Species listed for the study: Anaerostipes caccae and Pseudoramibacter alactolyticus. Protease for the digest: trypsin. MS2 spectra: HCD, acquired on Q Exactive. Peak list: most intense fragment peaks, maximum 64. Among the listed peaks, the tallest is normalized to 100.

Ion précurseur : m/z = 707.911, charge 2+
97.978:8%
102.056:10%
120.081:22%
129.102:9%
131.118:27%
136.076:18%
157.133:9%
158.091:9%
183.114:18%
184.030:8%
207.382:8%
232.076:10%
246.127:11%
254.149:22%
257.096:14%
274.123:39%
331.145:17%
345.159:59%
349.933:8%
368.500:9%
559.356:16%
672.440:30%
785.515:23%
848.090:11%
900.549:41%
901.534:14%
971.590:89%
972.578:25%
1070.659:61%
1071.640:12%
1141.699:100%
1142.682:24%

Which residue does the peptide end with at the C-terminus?
Arginine (R).

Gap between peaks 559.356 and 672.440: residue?
The interval measures 113.084 and matches leucine or isoleucine (L/I), residue mass 113.084.

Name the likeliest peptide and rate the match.
IC[Carbamidomethyl]AVADIISALIR [secure]

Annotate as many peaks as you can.
- y11, 1141.699
- y9, 971.590
- y10, 1070.659
- b3, 345.159
- y8, 900.549
- b2, 274.123
- y6, 672.440
- internal C[Carbamidomethyl]AV, 331.145
- y5, 559.356
- a2, 246.127
- internal C[Carbamidomethyl]A, 232.076
- y1-NH3, 158.091

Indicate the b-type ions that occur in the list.
b2 and b3.